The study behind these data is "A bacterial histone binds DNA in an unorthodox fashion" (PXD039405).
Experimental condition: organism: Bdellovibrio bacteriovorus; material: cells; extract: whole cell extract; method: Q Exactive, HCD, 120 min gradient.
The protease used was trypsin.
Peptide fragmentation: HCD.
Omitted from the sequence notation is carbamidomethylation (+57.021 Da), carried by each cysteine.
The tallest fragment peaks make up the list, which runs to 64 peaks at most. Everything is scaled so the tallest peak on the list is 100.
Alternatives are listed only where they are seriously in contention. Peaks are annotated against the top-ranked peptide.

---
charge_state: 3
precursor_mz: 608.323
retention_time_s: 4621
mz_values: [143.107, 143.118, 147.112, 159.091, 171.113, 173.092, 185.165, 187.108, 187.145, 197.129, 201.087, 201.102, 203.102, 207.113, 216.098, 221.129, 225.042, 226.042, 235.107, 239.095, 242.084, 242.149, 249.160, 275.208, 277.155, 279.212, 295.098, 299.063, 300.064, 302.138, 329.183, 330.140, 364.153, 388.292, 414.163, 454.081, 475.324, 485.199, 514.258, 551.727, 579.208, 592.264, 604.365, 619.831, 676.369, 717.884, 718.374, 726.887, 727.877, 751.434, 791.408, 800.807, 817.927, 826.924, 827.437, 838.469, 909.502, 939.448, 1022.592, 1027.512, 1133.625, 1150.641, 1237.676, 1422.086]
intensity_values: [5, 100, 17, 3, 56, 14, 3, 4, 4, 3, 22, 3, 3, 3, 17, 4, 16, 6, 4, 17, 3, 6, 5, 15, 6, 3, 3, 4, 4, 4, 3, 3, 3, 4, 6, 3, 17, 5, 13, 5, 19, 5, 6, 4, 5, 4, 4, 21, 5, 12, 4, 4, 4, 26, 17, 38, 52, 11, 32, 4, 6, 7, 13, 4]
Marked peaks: y_1+ 147.112, y_2+ 275.208, y_3+ 388.292, y_4+ 475.324, y_5+ 604.365, y_6+ 751.434, y_7+ 838.469, y_8+ 909.502, y_9+ 1022.592, y_10+ 1150.641, y_11+ 1237.676, y_12++ 676.369, y_13++ 726.887, y_14++ 791.408, y_15++ 826.924, b_2+ 171.113, b_3+ 242.149, y_10-NH3+ 1133.625, y_13-H2O++ 717.884, y_13-NH3++ 718.374, y_15-H2O++ 817.927, a_2+ 143.118, AE-CO internal 173.092, AE internal 201.087, SF-CO internal 207.113, TN internal 216.098, SF internal 235.107, SQL internal 329.183, NSQ internal 330.140, SFE internal 364.153
Assignment: AVAETNSQLASFESIKK
Estimated confidence: high
PTMs: none | Theoretical neutral mass: 1821.9472 Da | Intensity explained: 71% | Bond coverage: 15 of 16 | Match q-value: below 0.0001 | Protein: Long-chain fatty-acid-CoA ligase (Bd3149, Q6MIK6) | Measured neutral mass: 1821.947 Da